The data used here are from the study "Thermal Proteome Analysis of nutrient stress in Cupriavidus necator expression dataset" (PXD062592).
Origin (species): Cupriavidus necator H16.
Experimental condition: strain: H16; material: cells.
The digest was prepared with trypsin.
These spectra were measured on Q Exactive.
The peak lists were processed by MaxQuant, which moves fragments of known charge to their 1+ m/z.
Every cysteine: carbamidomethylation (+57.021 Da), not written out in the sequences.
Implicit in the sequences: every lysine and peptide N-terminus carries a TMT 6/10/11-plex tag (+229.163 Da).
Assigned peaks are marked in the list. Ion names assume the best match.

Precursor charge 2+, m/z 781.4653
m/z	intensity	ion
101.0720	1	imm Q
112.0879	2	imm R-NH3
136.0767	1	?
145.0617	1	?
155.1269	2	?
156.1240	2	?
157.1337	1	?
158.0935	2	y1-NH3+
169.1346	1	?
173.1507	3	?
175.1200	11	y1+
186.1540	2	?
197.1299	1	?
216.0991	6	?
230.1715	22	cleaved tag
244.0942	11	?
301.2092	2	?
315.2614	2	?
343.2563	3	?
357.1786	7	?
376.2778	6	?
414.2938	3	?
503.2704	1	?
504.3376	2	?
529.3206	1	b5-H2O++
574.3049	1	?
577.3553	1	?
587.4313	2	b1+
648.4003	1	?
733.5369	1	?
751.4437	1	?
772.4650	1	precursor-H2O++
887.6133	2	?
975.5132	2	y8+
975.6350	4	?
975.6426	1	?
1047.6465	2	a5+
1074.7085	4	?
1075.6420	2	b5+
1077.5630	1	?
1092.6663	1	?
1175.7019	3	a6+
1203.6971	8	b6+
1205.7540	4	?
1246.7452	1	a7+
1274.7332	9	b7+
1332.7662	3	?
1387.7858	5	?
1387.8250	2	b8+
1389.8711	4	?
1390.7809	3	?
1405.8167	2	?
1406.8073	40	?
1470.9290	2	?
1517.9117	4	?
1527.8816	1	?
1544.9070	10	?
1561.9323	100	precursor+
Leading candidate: KTNLCQAIR
Posterior probability: 90%
PTMs: only the fixed ones
Theoretical neutral mass: 1560.9176 Da
Matched intensity: 53%
Cleavages seen: 5 of 8
From protein: S-(hydroxymethyl)glutathione dehydrogenase (adhC, Q0K1Y8)
Taxon: Cupriavidus necator
Residues the ladder does not order: T2-C5